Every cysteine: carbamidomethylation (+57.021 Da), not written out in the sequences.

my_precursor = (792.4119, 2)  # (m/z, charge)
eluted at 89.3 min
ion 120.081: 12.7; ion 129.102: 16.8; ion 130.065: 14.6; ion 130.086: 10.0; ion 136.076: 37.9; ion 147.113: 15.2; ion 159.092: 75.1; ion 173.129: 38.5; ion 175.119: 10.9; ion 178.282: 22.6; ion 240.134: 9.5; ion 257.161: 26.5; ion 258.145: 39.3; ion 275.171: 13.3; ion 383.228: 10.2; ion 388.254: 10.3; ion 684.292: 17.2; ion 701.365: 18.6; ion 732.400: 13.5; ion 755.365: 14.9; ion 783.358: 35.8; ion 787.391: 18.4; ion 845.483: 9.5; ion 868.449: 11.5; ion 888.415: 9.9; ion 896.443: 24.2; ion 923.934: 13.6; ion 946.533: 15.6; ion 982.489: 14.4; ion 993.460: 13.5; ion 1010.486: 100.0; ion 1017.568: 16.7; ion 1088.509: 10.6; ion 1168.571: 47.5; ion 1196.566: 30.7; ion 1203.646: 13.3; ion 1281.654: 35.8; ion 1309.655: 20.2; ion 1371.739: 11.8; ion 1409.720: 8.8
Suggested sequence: RGCYFVLNWLQK
Certainty: 99%
Other contenders: n/a
Theoretical neutral mass: 1582.8079 Da | Error: +0.9 ppm | Protein match: Ribosomal biogenesis protein LAS1L (Las1l, A2BE28) | Protein positions: 156-167 | Measured neutral mass: 1582.809 Da | Residues whose order the peaks leave open: R1-F5
Ions assigned: immonium F at 120.081, y1-H2O+ at 129.102, y1-NH3+ at 130.086, immonium Y at 136.076, y1+ at 147.113, immonium W at 159.092, y2-H2O+ at 257.161, y2-NH3+ at 258.145, y2+ at 275.171, y3+ at 388.254, b5+ at 684.292, a6+ at 755.365, b6+ at 783.358, a7+ at 868.449, b7+ at 896.443, a8+ at 982.489, b8-NH3+ at 993.460, b8+ at 1010.486, a9+ at 1168.571, b9+ at 1196.566, a10+ at 1281.654, b10+ at 1309.655

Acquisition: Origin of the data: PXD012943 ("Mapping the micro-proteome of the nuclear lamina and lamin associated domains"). Biological source: Mus musculus. The digesting enzyme was trypsin. Acquisition details: instrument LTQ Orbitrap, fragmentation HCD.